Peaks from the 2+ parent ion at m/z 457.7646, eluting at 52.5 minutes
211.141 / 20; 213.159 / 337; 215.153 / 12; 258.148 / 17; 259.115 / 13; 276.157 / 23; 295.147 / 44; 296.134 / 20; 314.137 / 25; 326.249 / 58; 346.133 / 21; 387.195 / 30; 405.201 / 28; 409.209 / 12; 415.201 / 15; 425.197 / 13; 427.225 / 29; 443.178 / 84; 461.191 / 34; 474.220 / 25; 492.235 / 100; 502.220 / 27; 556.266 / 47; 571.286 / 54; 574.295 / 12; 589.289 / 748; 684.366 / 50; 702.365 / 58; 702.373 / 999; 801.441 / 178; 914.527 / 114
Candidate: IVLPSEEK
Estimated confidence: confident, 99%
Could also be: nothing close
Mods: none | Chemical formula: C41H71N9O14 | Calculated mass: 913.5120 Da | Precursor mass error: +2.8 ppm | Bonds covered: 6 of 7 | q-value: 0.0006 | Organism: Xenopus laevis | Precursor neutral mass: 913.515 Da
Annotation:
m/z 276.157: y2
m/z 405.201: y3
m/z 492.235: y4
m/z 589.289: y5
m/z 295.147: y5^2
m/z 702.365: y6
m/z 801.441: y7
m/z 213.159: b2
m/z 326.249: b3
m/z 258.148: y2-H2O
m/z 387.195: y3-H2O
m/z 474.220: y4-H2O
m/z 571.286: y5-H2O
m/z 684.366: y6-H2O
m/z 914.527: precursor
m/z 314.137: int. PSE
m/z 443.178: int. PSEE

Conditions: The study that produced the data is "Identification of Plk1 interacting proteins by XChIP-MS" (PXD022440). The sample under study is from Xenopus laevis. The sample: material: chromatin immunoprecipitate from sperm nuclei replicated in egg extract; extract: formaldehyde cross-linked chromatin immunoprecipitation, in-gel tryptic digest. Protein cleavage by trypsin. Instrument for these spectra: TripleTOF 4600.